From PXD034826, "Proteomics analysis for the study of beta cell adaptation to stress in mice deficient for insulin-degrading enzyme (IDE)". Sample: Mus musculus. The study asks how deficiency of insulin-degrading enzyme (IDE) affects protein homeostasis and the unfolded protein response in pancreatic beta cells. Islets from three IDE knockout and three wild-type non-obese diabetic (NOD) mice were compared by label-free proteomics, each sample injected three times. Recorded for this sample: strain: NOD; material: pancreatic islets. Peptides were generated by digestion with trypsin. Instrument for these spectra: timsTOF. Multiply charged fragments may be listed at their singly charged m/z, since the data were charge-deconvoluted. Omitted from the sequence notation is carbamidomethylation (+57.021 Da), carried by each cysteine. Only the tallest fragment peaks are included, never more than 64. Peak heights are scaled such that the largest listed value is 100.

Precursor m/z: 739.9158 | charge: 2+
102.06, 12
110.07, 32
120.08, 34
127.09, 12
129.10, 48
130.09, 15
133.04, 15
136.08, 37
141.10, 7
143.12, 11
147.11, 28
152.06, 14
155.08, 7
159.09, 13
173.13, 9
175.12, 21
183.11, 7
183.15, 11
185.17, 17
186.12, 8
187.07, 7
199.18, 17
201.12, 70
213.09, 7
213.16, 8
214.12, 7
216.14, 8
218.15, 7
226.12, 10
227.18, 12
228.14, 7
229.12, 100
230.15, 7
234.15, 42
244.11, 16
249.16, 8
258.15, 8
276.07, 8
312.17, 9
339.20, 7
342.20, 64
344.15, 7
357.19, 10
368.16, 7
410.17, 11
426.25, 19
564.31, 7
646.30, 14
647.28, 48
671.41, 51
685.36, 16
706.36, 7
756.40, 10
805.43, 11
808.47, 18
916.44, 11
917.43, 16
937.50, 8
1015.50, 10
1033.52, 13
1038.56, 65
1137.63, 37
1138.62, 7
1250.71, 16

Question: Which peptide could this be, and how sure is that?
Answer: DLLVTEHPQLVSK
ID confidence: 0.99

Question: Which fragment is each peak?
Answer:
* 147.11 = y1 +K
* 234.15 = y2 +S
* 671.41 = y6
* 808.47 = y7 +H
* 1038.56 = y9 +TE
* 1137.63 = y10 +V
* 1250.71 = y11 +L
* 229.12 = b2 +DL
* 342.20 = b3 +L
* 1033.52 = b9
* 129.10 = y1-H2O
* 130.09 = y1-NH3
* 216.14 = y2-H2O
* 201.12 = a2
* 185.17 = internal-LV-CO
* 199.18 = internal-LL-CO
* 213.16 = internal-LV
* 226.12 = internal-PQ
* 227.18 = internal-LL
* 339.20 = internal-PQL
* 368.16 = internal-TEH
* 102.06 = E immonium
* 110.07 = H immonium

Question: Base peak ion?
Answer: The ion at m/z 229.12 is b2, corresponding to the first 2 residues (DL), charge 1+.

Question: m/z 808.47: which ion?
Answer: The ion observed at m/z 808.47 is y7. It represents the last 7 residues (HPQLVSK), charge 1+.

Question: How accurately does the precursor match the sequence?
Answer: Error in ppm: +2.0 (calculated m/z 739.9143).

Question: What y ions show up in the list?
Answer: y1, y2, y6, y7, y9, y10 and y11.